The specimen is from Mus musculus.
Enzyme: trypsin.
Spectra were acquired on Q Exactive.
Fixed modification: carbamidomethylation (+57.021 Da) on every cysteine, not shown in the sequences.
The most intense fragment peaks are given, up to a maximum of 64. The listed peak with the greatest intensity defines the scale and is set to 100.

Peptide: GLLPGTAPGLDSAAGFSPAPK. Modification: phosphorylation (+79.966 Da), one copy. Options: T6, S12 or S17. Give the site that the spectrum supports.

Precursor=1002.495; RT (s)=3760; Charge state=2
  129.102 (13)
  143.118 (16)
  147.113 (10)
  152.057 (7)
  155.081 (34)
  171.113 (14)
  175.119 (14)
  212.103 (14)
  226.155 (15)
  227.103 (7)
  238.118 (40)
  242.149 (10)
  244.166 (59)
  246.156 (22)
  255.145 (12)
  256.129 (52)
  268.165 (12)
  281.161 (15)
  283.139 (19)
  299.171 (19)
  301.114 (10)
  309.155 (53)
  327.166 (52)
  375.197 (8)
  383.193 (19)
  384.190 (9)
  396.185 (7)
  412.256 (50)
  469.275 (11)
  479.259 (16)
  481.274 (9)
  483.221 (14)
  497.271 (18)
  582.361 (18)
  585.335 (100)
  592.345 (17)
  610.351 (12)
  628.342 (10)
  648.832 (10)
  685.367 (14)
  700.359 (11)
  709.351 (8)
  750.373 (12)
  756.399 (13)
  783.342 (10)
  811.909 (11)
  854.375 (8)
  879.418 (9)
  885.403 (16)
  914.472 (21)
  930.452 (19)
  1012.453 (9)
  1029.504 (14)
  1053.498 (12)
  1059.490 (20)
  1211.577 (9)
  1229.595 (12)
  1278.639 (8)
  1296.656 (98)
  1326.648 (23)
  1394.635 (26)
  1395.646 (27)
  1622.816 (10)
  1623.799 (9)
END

The site is S17: GLLPGTAPGLDSAAGFS[+79.9663]PAPK. Modification at S17 explains y7 at 783.342 and y8 at 854.375; modification at S12 does not. There is a fit between b7 at 610.351, y7 at 783.342 and y14 at 1394.635 and S17, and none between b7 at 610.351, y7 at 783.342 and y14 at 1394.635 and T6.

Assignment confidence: 0.99
Labelled peaks: y14-H3PO4 1296.656, y2 244.166, PGTA internal 327.166, PGT internal 256.129, y4 412.256, PGT-H2O internal 238.118, y14 iso1 1395.646, y14 1394.635, y10-H3PO4 914.472, PGLD internal 383.193, a7 582.361, b7-H2O 592.345, a2 143.118, y2-H2O 226.155, y11-H3PO4 1029.504, y7-H3PO4 685.367, b2 171.113, y1-H2O 129.102, y8-H3PO4 756.399, b7 610.351, LPG internal 268.165, y18-H3PO4^2+ 811.909, y18-H3PO4 1622.816, y14-H3PO4^2+ 648.832, y7 783.342, y6-H3PO4 628.342, y1 147.113, y10 1012.453, y5-H3PO4 481.274, y8 854.375